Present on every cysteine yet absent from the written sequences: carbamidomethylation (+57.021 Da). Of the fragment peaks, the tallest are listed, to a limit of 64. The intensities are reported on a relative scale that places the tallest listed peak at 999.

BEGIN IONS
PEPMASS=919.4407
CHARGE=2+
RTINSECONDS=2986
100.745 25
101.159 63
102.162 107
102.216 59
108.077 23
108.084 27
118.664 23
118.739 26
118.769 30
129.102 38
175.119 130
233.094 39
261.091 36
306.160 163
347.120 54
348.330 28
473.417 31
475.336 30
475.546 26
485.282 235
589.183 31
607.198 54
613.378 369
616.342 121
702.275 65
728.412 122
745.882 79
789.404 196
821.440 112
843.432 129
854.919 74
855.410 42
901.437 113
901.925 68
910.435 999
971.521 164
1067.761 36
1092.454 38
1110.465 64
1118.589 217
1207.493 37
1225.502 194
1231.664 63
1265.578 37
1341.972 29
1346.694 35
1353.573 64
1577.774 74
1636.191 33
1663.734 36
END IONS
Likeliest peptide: EMSGSDIFKDDKPVNR 0.99
Modifications: none | Molecular formula: C77H124N22O28S | Precursor error: -0.4 ppm | Matched intensity: 76%
Interpreted peaks: 175.119 [y1]; 233.094 [a2]; 261.091 [b2]; 347.120 [SGSD internal]; 485.282 [y4]; 589.183 [b6-H2O]; 607.198 [b6]; 613.378 [y5]; 616.342 [y10++]; 702.275 [b7-H2O]; 728.412 [y6]; 745.882 [y13++]; 789.404 [y14++]; 843.432 [y7]; 854.919 [y15++]; 910.435 [precursor-H2O++]; 971.521 [y8]; 1092.454 [b10-H2O]; 1110.465 [b10]; 1118.589 [y9]; 1207.493 [b11-H2O]; 1225.502 [b11]; 1231.664 [y10]; 1346.694 [y11]; 1353.573 [b12]; 1577.774 [y14]; 1663.734 [b15]

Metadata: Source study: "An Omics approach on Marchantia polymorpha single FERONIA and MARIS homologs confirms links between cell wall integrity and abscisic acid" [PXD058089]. The sample was obtained from Marchantia polymorpha. Peptides were generated by digestion with trypsin. The mass spectrometer used was Q Exactive Plus, with HCD as the fragmentation method.